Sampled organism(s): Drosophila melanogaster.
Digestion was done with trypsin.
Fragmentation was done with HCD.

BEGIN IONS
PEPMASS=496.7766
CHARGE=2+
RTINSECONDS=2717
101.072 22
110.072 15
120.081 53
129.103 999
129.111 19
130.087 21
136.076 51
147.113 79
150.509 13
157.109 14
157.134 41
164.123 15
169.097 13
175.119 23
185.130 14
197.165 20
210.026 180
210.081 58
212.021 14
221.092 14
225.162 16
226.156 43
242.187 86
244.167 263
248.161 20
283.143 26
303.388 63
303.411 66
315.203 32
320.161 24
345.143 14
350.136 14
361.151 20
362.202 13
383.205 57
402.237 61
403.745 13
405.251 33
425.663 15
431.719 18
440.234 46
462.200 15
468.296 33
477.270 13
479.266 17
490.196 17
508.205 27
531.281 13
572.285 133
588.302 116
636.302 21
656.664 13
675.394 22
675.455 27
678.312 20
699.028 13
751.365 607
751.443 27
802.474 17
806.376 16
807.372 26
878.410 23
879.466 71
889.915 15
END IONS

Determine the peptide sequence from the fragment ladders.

Converting the precursor at m/z 496.7766 (2+) to neutral mass gives 991.539 Da.

Take water plus a proton (19.018) as the start and read the y series from the C-terminus:
y1 147.113: +128.095 = K
y2 244.167: +97.054 = P
y3 315.203: +71.036 = A
y4 402.237: +87.034 = S
y5 531.281: +129.044 = E
y6 588.302: +57.021 = G
y7 751.365: +163.063 = Y
y8 879.466: +128.101 = K
Last y ion to whole peptide (MH+): 113.08 = L/I

We read the b series from the N-terminus, starting from a proton (1.007):
b2 242.187: +241.180 = a gap (could be K + L/I, in either order)
b3 405.251: +163.064 = Y

The peptide matched here is IKYGESAPK; its mass is calculated as 991.534 Da. Telling L from I takes more than these masses.

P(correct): 0.99
Ion assignments:
129.103 → y1-H2O+
130.087 → y1-NH3+
136.076 → immonium Y
147.113 → y1+
225.162 → b2-NH3+
226.156 → y2-H2O+
242.187 → b2+
244.167 → y2+
315.203 → y3+
345.143 → int(GESA)
350.136 → int(YGE)
402.237 → y4+
405.251 → b3+
431.719 → y8-NH3++
440.234 → y8++
531.281 → y5+
588.302 → y6+
751.365 → y7+
879.466 → y8+